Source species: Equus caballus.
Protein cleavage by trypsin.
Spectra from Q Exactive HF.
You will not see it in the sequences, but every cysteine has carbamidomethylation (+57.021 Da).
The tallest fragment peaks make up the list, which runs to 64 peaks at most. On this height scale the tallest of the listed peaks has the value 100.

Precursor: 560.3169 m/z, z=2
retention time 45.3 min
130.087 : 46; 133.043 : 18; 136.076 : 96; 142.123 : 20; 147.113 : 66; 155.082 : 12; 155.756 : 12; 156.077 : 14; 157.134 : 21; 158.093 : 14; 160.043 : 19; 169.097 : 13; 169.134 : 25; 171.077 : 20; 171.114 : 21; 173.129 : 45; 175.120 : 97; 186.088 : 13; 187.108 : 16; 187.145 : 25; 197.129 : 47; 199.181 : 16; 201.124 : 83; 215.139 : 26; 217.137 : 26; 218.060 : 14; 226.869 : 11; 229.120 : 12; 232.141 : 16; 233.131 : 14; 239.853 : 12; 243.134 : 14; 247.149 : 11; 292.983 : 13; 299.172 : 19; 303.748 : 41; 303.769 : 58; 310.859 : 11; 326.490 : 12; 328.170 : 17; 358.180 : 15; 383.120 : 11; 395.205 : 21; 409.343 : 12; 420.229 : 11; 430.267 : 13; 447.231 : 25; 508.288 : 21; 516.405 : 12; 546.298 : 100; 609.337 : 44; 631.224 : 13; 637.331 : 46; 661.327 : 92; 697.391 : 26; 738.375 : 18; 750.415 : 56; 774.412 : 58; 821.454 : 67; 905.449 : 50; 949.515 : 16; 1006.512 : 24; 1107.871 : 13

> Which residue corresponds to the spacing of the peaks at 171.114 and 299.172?
Gap of 128.058 observed, consistent with residue mass 128.059 for glutamine (Q).

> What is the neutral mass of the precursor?
Neutral mass = 2 × (m/z − 1.00728) = 1118.619 Da.

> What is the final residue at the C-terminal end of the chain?
It is arginine (R).

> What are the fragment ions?
175.12 (y1) | 395.21 (y3) | 508.29 (y4) | 637.33 (y5) | 750.42 (y6) | 821.45 (y7) | 949.52 (y8) | 171.11 (b2) | 299.17 (b3) | 158.09 (y1-NH3) | 136.08 (Y immonium)

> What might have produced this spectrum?
LGQALELGYR, probability 90%